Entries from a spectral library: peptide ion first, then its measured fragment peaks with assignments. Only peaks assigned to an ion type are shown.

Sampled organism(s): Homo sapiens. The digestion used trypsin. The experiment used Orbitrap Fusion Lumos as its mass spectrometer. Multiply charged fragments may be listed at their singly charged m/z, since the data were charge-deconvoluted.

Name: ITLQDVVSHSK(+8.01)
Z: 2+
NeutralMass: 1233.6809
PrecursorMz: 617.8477
mz: [110.071,137.116,155.127,187.144,197.129,215.139,242.159,310.213,390.210,445.727,454.241,466.250,565.319,664.387,779.414,890.448,907.473,1020.558,1121.605]
int: [8,23,8,23,11,27,23,15,21,6,10,19,19,13,56,16,48,100,63]
ion: ["imm H","y1-H2O","y1","a2","b2-H2O","b2","y2","b3-H2O","y7++","y8-NH3++","y8++","y4","y5","y6","y7","y8-NH3","y8","y9","y10"]
Confidence: 0.99